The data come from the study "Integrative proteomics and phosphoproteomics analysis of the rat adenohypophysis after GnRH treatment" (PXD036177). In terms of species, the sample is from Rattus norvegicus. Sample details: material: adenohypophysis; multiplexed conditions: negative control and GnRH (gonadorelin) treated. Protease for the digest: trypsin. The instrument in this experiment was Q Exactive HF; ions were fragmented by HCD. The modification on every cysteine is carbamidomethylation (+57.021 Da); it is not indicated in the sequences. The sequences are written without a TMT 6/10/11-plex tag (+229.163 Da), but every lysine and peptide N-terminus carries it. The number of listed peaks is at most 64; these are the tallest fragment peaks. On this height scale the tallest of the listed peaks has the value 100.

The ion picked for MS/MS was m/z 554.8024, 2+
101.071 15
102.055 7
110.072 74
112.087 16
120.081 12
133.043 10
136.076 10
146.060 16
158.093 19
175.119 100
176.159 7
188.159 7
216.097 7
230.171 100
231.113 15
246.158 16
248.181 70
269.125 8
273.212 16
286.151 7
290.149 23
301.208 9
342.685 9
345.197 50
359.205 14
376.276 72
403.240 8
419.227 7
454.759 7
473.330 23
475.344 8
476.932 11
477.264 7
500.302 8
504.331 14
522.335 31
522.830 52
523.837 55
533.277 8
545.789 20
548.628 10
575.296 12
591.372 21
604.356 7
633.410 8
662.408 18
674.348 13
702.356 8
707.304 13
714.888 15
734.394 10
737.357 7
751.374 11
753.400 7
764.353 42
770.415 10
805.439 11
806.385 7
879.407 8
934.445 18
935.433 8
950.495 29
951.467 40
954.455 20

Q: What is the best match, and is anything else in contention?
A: AASFQAER, 0.98

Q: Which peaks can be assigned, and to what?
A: 101.071 is imm(Q); 102.055 is imm(E); 112.087 is imm(R-NH3); 120.081 is imm(F); 158.093 is y1-NH3; 175.119 is y1; 230.171 is tag ion; 273.212 is a1; 286.151 is y2-H2O; 301.208 is b1; 545.789 is parent-H2O++; 734.394 is b5; 737.357 is y6; 805.439 is b6

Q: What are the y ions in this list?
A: y1 and y6.

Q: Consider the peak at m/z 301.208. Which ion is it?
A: The ion b1 accounts for m/z 301.208: the first residue (A), charge 1+.

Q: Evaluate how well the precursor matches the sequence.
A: Against the calculated m/z of 554.8011, the error is +2.4 ppm.